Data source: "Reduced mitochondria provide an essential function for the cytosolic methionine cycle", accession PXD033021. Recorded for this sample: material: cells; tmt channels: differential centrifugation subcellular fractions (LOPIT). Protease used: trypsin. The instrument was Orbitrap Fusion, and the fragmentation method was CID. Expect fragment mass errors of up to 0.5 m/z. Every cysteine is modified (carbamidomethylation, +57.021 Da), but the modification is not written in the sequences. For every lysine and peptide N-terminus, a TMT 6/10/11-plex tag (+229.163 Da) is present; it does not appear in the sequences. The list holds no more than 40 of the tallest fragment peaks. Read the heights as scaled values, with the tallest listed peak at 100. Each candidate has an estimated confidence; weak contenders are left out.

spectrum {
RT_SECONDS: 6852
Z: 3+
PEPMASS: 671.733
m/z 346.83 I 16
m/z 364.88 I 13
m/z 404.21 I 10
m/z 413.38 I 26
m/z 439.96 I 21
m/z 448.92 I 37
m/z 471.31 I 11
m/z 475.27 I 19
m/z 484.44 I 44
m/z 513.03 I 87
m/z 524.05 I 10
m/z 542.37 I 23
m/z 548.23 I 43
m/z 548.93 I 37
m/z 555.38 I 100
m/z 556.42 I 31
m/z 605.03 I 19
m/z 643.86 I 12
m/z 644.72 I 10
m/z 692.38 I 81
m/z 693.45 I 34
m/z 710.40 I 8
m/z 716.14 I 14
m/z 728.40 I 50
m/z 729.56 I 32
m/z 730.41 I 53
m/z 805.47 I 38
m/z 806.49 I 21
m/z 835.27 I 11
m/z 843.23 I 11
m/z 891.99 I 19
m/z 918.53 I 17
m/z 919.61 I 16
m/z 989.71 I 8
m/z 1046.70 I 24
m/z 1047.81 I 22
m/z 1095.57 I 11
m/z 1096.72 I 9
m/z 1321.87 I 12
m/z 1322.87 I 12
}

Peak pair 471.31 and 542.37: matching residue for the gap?
Gap: 71.06 | Match: alanine (A) | Residue mass: 71.04

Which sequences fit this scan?
1. VAAAEGPAAGALLHPLLGR	0.99

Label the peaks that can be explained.
y5 555.38 | y6 692.38 | y6(2+) 346.83 | y7 805.47 | y8 918.53 | y9 989.71 | y10 1046.70 | y10(2+) 524.05 | y13(2+) 643.86 | y18(2+) 843.23 | b3 471.31 | b4 542.37 | b6 728.40 | b6(2+) 364.88 | b7(2+) 413.38 | b9(2+) 484.44 | b10(2+) 513.03 | b11 1095.57 | b11(2+) 548.23 | b12(2+) 605.03 | b13 1321.87 | b14(2+) 730.41 | b16(2+) 835.27 | b17(2+) 891.99 | b6-18 710.40 | b9-18(2+) 475.27 | y5 iso1 556.42 | y6 iso1 693.45 | y7 iso1 806.49 | b11 iso1 1096.72 | b13 iso1 1322.87

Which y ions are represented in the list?
y5, y6, y7, y8, y9, y10, y13 and y18.

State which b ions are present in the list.
b3, b4, b6, b7, b9, b10, b11, b12, b13, b14, b16 and b17.